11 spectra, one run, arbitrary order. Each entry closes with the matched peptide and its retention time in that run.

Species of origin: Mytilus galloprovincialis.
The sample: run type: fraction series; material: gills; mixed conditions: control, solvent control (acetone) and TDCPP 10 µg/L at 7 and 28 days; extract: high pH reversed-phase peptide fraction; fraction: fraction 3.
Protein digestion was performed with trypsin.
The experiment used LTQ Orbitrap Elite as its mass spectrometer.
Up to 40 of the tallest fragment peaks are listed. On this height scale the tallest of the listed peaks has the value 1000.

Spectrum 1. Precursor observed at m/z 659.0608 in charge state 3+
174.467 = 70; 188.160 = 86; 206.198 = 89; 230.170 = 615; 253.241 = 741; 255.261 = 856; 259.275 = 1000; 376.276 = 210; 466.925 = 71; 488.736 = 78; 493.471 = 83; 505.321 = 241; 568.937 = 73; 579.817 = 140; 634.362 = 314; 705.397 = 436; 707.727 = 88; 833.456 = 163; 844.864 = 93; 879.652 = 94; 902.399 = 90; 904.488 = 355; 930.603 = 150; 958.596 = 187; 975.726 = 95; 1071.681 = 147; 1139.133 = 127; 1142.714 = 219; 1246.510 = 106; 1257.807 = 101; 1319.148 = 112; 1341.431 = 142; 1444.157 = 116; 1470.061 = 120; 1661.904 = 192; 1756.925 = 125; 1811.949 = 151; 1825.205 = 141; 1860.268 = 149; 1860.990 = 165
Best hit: (tmt)-K(tmt)LEEIAQAEEK(tmt) [high, 99%]
Assignments:
m/z 376.276: y1
m/z 505.321: y2
m/z 634.362: y3
m/z 705.397: y4
m/z 833.456: y5
m/z 904.488: y6
m/z 958.596: b4
m/z 1071.681: b5
m/z 1142.714: b6
m/z 930.603: a4
m/z 230.170: whole tag
RT: 109.2 min

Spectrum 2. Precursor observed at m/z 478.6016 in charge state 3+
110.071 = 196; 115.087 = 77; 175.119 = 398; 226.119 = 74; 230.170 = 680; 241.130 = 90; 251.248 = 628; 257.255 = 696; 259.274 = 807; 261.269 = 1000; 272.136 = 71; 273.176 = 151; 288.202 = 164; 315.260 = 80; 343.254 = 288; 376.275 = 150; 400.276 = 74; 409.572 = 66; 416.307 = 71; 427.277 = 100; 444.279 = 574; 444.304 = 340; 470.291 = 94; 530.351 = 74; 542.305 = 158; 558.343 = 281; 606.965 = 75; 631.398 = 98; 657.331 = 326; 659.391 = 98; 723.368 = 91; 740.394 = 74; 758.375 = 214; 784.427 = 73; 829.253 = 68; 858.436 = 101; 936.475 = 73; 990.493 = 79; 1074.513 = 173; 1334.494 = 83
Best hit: (tmt)-LTNTTDDRLR [high, 99%]
Assignments:
m/z 175.119: y1
m/z 288.202: y2
m/z 343.254: b1
m/z 444.304: b2
m/z 558.343: b3
m/z 659.391: b4
m/z 990.493: b7
m/z 427.277: y3-NH3
m/z 542.305: y4-NH3
m/z 657.331: y5-NH3
m/z 758.375: y6-NH3
m/z 1074.513: y9-NH3
m/z 858.436: b6-NH3
m/z 315.260: a1
m/z 416.307: a2
m/z 530.351: a3
m/z 631.398: a4
m/z 230.170: whole tag
RT: 58.1 min

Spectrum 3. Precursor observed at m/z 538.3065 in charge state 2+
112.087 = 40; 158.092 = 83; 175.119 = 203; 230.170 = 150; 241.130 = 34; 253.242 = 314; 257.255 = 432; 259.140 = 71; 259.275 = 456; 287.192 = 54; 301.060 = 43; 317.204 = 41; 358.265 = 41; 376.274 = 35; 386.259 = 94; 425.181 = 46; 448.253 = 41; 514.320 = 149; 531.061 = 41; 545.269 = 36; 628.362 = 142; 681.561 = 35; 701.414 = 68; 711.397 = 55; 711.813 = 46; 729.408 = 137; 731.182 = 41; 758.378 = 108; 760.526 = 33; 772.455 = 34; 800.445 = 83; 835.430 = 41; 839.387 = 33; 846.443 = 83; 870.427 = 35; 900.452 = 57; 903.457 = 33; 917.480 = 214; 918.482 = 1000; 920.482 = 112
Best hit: (tmt)-GVQNTATR [high, 99%]
Assignments:
m/z 175.119: y1
m/z 448.253: y4
m/z 287.192: b1
m/z 386.259: b2
m/z 514.320: b3
m/z 628.362: b4
m/z 729.408: b5
m/z 800.445: b6
m/z 158.092: y1-NH3
m/z 259.140: y2-NH3
m/z 545.269: y5-NH3
m/z 711.397: b5-H2O
m/z 358.265: a2
m/z 701.414: a5
m/z 772.455: a6
m/z 112.087: imm(R-NH3)
m/z 230.170: whole tag
RT: 23.0 min

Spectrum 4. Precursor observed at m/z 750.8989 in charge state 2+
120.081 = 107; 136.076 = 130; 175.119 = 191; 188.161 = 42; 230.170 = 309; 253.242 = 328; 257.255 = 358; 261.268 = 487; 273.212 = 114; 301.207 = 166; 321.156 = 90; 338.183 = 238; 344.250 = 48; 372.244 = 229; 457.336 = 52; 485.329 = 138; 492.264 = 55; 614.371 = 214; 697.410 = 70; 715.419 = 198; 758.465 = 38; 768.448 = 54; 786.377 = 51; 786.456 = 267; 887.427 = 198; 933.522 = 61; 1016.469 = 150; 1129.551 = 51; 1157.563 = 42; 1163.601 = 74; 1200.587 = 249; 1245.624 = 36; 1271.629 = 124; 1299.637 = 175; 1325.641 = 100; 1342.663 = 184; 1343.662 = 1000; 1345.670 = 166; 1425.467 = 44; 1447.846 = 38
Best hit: (tmt)-AAIETAFTEYR [high, 99%]
Assignments:
m/z 175.119: y1
m/z 338.183: y2
m/z 786.377: y6
m/z 887.427: y7
m/z 1016.469: y8
m/z 1129.551: y9
m/z 1200.587: y10
m/z 301.207: b1
m/z 372.244: b2
m/z 485.329: b3
m/z 614.371: b4
m/z 715.419: b5
m/z 786.456: b6
m/z 933.522: b7
m/z 321.156: y2-NH3
m/z 697.410: b5-H2O
m/z 768.448: b6-H2O
m/z 273.212: a1
m/z 344.250: a2
m/z 457.336: a3
m/z 758.465: a6
m/z 120.081: imm(F)
m/z 136.076: imm(Y)
m/z 230.170: whole tag
RT: 131.3 min

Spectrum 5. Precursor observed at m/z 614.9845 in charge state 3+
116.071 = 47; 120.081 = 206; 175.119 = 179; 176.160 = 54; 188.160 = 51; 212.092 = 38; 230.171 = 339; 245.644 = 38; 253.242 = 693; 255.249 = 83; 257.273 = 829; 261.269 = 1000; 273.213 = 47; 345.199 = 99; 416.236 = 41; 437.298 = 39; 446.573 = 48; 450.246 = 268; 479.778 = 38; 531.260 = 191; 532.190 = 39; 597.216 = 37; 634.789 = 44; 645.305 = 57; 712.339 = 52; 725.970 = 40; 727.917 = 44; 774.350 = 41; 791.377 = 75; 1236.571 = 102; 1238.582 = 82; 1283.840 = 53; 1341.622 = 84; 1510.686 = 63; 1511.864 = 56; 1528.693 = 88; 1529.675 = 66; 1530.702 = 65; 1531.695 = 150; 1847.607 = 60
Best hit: (tmt)-DADNEK(tmt)FDFQR [high, 99%]
Assignments:
m/z 175.119: y1
m/z 450.246: y3
m/z 712.339: y5
m/z 345.199: b1
m/z 416.236: b2
m/z 531.260: b3
m/z 645.305: b4
m/z 774.350: b5
m/z 120.081: imm(F)
m/z 230.171: whole tag
RT: 93.6 min

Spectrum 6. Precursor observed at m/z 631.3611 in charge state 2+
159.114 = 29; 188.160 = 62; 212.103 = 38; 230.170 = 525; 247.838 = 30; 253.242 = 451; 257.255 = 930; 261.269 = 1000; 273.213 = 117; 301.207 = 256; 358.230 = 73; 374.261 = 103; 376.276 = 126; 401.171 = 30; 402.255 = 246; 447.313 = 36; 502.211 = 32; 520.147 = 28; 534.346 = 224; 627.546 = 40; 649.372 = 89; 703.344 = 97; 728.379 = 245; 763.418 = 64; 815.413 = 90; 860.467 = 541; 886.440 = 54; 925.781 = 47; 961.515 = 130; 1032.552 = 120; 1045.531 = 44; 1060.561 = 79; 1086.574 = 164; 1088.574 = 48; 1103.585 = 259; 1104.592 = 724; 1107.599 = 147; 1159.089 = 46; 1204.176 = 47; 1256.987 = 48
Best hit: (tmt)-ATPNDSAK(tmt) [high, 99%]
Assignments:
m/z 376.276: y1
m/z 447.313: y2
m/z 534.346: y3
m/z 649.372: y4
m/z 763.418: y5
m/z 860.467: y6
m/z 961.515: y7
m/z 301.207: b1
m/z 402.255: b2
m/z 728.379: b5
m/z 815.413: b6
m/z 886.440: b7
m/z 273.213: a1
m/z 374.261: a2
m/z 230.170: whole tag
RT: 40.6 min

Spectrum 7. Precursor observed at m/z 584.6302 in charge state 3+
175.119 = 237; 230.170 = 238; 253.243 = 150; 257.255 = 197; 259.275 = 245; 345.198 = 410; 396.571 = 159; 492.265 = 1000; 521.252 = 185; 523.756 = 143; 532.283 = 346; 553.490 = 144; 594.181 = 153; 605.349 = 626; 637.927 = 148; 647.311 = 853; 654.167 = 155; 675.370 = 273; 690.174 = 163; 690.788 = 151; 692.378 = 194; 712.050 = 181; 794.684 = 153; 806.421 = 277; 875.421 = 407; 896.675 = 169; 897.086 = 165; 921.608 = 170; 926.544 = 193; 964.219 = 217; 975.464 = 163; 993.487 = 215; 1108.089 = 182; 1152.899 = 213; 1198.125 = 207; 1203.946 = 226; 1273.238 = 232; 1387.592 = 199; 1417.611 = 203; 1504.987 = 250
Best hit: (tmt)-DFLSNADIDSGNVR [high, 99%]
Assignments:
m/z 175.119: y1
m/z 532.283: y5
m/z 647.311: y6
m/z 875.421: y8
m/z 345.198: b1
m/z 492.265: b2
m/z 605.349: b3
m/z 692.378: b4
m/z 806.421: b5
m/z 975.464: b7-NH3
m/z 230.170: whole tag
RT: 128.4 min

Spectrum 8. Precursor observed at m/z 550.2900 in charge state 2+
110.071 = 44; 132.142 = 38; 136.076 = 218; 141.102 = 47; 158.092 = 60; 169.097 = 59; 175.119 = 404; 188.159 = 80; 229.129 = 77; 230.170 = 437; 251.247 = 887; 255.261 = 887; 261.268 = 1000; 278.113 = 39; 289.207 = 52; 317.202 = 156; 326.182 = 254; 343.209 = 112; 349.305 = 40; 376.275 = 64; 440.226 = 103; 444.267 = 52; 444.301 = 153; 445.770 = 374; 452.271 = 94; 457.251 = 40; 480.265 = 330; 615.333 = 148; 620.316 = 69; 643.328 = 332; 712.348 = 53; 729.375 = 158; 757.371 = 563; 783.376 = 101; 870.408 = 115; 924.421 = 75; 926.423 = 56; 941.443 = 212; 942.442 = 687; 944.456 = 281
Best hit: (tmt)-SYYNPAR [high, 99%]
Assignments:
m/z 175.119: y1
m/z 343.209: y3
m/z 457.251: y4
m/z 229.129: y4++
m/z 620.316: y5
m/z 783.376: y6
m/z 317.202: b1
m/z 480.265: b2
m/z 643.328: b3
m/z 757.371: b4
m/z 158.092: y1-NH3
m/z 326.182: y3-NH3
m/z 440.226: y4-NH3
m/z 289.207: a1
m/z 452.271: a2
m/z 615.333: a3
m/z 729.375: a4
m/z 136.076: imm(Y)
m/z 230.170: whole tag
RT: 55.3 min

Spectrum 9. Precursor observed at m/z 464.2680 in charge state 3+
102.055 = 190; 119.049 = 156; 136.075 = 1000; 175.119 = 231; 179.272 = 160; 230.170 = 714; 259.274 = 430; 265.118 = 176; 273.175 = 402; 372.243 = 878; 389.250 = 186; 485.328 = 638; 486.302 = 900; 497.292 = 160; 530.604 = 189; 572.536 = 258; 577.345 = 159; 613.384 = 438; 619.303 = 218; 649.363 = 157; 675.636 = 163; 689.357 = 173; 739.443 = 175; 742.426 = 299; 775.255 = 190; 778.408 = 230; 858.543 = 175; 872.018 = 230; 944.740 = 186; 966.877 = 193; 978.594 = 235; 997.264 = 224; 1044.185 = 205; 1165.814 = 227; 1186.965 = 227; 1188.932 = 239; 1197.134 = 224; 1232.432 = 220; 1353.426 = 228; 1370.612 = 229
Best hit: (tmt)-AAIQEYPITR [high, 99%]
Assignments:
m/z 175.119: y1
m/z 389.250: y3
m/z 486.302: y4
m/z 649.363: y5
m/z 778.408: y6
m/z 372.243: b2
m/z 485.328: b3
m/z 613.384: b4
m/z 742.426: b5
m/z 102.055: imm(E)
m/z 136.075: imm(Y)
m/z 230.170: whole tag
RT: 95.6 min

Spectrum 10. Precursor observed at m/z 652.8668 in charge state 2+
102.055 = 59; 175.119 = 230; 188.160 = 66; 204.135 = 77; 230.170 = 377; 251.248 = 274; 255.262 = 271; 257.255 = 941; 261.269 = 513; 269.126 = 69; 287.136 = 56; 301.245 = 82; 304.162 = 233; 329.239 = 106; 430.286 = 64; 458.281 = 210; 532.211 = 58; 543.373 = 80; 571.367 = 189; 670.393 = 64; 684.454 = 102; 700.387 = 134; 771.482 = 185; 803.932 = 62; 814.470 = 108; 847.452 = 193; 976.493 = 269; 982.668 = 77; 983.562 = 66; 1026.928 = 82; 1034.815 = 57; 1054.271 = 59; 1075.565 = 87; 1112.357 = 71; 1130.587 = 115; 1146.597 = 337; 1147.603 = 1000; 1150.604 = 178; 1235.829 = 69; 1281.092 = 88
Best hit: (tmt)-VEIITETDR [high, 98%]
Assignments:
m/z 175.119: y1
m/z 847.452: y7
m/z 976.493: y8
m/z 329.239: b1
m/z 458.281: b2
m/z 571.367: b3
m/z 684.454: b4
m/z 301.245: a1
m/z 430.286: a2
m/z 543.373: a3
m/z 102.055: imm(E)
m/z 230.170: whole tag
RT: 106.6 min

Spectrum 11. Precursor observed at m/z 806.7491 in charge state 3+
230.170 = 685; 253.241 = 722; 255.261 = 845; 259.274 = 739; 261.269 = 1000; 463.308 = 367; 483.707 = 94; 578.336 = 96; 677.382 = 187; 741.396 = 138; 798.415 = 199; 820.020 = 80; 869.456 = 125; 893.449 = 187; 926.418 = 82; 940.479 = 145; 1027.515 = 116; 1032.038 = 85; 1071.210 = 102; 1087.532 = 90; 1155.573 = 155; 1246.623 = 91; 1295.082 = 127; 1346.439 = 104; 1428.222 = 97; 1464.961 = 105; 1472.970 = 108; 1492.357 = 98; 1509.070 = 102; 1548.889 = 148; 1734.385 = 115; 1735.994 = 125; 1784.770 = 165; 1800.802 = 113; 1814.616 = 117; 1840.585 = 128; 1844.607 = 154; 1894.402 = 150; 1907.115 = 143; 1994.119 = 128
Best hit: (tmt)-YGVQTDRVDQSAAGYDSK(tmt) [high, 99%]
Assignments:
m/z 463.308: y2
m/z 578.336: y3
m/z 741.396: y4
m/z 798.415: y5
m/z 869.456: y6
m/z 940.479: y7
m/z 1027.515: y8
m/z 1155.573: y9
m/z 677.382: b4
m/z 893.449: b6
m/z 1246.623: b9-NH3
m/z 230.170: whole tag
RT: 90.9 min